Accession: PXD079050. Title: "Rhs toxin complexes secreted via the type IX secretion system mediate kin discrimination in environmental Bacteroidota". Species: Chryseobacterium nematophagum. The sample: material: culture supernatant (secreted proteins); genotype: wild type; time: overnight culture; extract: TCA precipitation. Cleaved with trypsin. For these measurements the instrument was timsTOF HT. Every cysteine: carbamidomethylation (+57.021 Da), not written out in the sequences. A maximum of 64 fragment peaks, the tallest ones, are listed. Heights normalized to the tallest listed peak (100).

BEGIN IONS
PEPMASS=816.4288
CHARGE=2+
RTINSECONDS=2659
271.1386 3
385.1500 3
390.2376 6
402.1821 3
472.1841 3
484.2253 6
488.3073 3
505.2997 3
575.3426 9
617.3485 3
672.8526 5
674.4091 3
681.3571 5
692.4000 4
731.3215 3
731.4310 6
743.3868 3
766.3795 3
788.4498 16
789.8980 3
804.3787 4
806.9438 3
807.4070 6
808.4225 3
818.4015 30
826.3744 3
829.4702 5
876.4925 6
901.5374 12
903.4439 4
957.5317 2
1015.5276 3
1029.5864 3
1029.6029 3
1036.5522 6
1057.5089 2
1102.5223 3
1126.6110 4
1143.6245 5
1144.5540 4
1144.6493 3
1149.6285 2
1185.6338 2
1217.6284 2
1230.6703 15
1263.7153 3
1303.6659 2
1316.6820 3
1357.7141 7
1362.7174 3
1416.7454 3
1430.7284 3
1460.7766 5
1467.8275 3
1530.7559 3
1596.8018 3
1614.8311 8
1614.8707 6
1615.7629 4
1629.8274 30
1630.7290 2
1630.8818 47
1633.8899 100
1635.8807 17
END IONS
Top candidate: GNVMSNQINVSELVK
Reliability: 99%
Mass error: +5.0 ppm; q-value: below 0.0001; Protein match: T9SS C-terminal target domain-containing protein (D1632_17430, A0A3M7L5T4); Protein's organism: Chryseobacterium nematophagum; Measured neutral mass: 1630.843 Da; Residues whose order the peaks leave open: G1-N2, E12-K15
Ions assigned:
271.14  b3
385.15  b4-NH3
402.18  b4
472.18  b5-NH3
488.31  y4
575.34  y5
672.85  y12-NH3(2+)
674.41  y6
681.36  y12(2+)
731.32  b7
788.45  y7
807.41  precursor-H2O(2+)
826.37  b8-H2O
901.54  y8
1029.59  y9
1057.51  b10
1126.61  y10-NH3
1143.62  y10
1144.55  b11
1230.67  y11
1460.78  y13